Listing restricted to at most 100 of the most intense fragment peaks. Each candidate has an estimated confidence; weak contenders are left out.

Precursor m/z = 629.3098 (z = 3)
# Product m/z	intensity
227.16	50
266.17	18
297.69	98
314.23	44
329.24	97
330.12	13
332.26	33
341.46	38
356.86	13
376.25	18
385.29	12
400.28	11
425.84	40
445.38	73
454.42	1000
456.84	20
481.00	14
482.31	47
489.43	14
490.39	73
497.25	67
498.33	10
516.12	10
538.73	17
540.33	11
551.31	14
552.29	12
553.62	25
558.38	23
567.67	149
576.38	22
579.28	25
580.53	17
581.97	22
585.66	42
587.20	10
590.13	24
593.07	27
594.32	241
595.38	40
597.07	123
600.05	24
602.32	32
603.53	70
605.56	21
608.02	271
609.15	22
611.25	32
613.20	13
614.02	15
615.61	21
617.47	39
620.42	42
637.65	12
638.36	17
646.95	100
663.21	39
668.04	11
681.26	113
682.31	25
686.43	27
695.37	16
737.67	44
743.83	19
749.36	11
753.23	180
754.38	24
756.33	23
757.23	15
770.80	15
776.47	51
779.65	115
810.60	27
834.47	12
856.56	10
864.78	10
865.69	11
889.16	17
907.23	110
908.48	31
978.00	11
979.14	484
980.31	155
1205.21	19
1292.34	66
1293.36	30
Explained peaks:
329.24	y3+ +PGR
497.25	y5+ +PA
594.32	y6+ +P
297.69	y6++
681.26	y7+ +S
907.23	y9+ +PE
454.42	y9++
567.67	y11++ +PE
753.23	b5+
979.14	b7+ +PE
1292.34	b10+ +PES
646.95	b10++
779.65	b13++ +PPA
663.21	y7-H2O+
498.33	y5+ isotope
595.38	y6+ isotope
682.31	y7+ isotope
754.38	b5+ isotope
980.31	b7+ isotope
1293.36	b10+ isotope
Plausible peptides:
1. (+229.16)-TGYSDPEPESPPAPGR, very strong
Mods: a TMT 6/10/11-plex tag on the N-terminus
Calculated monoisotopic mass: 1884.9057 Da
Explained intensity: 62%
Bonds covered: 6 of 15
Source protein: Lipase maturation factor 1 (LMF1, Q96S06)
Protein positions: 20-35
Taxon: Homo sapiens
Neutral mass: 1884.908 Da
Residues whose order the peaks leave open: T1-D5, P6-E7, P8-E9, P12-A13, P14-R16

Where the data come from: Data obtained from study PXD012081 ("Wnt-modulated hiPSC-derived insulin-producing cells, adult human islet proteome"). organism=Homo sapiens. Sample conditions: run type: fraction series; material: hiPSC-derived pancreatic endocrine cells and adult pancreatic islets (mixed in TMT pool); extract: basic pH reversed-phase peptide fraction. The enzyme used for digestion was trypsin. Acquisition details: instrument Orbitrap Fusion, fragmentation CID. Low-resolution MS/MS; allow 0.5 m/z on fragment masses.